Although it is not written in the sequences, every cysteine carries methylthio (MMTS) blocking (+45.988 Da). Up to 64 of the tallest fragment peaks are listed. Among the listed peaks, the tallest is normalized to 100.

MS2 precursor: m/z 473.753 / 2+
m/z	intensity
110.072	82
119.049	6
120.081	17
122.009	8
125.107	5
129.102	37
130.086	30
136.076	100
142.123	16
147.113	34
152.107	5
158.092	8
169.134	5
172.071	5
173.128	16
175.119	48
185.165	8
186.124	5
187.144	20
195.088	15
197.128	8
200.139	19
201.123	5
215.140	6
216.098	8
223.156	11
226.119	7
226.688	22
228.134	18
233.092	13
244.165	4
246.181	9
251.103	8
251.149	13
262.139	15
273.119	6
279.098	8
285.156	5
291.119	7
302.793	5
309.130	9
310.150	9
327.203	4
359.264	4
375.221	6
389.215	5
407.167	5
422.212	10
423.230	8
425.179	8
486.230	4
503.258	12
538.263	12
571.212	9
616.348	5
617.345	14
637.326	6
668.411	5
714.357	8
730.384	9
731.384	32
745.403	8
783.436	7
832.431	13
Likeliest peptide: YDATHLVK [leaning, 75%]
Precursor neutral mass: 945.491 Da
Peaks accounted for: 110.07 -> imm. H, 129.10 -> y1-H2O, 130.09 -> y1-NH3, 136.08 -> imm. Y, 147.11 -> y1, 246.18 -> y2, 251.10 -> a2, 279.10 -> b2, 310.15 -> internal ATH, 359.26 -> y3, 425.18 -> internal DATH, 668.41 -> y6, 783.44 -> y7

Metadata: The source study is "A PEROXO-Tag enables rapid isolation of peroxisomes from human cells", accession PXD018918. Organism(s): Homo sapiens. Experimental condition: strain: HEK293T; material: whole-cell lysate; extract: none (whole-cell digest); pool: Control-PEROXO and HA-PEROXO cells combined, high pH fractionated. Digest: trypsin. MS/MS acquired on Q Exactive HF-X.